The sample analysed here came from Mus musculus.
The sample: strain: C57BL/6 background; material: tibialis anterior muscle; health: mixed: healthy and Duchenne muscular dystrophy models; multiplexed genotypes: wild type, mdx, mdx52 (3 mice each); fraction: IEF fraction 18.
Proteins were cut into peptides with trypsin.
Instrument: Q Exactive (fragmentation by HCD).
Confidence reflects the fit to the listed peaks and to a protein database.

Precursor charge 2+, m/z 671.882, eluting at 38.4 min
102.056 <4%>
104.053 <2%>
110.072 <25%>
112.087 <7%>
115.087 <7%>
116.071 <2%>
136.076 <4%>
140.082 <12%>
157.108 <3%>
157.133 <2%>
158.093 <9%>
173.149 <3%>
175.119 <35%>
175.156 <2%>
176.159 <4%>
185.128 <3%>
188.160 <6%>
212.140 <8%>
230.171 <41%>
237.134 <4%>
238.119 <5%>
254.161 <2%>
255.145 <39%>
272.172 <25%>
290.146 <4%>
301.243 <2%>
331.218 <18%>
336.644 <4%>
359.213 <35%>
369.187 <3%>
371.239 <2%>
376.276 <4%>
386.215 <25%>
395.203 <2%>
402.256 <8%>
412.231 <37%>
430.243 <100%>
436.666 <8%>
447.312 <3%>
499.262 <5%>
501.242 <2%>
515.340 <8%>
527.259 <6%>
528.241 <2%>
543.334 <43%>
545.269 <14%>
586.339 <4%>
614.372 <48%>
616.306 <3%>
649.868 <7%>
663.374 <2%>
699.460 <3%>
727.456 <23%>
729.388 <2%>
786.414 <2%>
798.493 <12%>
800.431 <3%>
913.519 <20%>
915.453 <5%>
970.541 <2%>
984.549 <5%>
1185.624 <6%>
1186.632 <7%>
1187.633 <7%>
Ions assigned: 102.056 is E immonium, 112.087 is R-NH3 immonium, 157.108 is y1-H2O, 157.133 is int. AL-CO, 158.093 is y1-NH3, 175.119 is y1, 185.128 is int. AL, 230.171 is whole tag, 254.161 is y2-H2O, 255.145 is y2-NH3, 272.172 is y2, 331.218 is a1, 359.213 is b1, 402.256 is a2, 412.231 is y4-H2O, 515.340 is a3, 527.259 is y5-H2O, 528.241 is y5-NH3, 543.334 is b3, 545.269 is y5, 614.372 is b4, 616.306 is y6, 663.374 is prec-NH3^2+, 699.460 is a5, 727.456 is b5, 729.388 is y7, 798.493 is b6, 800.431 is y8, 913.519 is b7, 970.541 is b8, 984.549 is y10
Peptide candidates:
#1 [TMT6plex]-EALALAN[Deamidated]GTPR (95%)
Modifications: a TMT 6/10/11-plex tag on the N-terminus and deamidation on N7 | Monoisotopic mass: 1341.7455 Da | Taxon: Mus musculus | Measured neutral mass: 1341.749 Da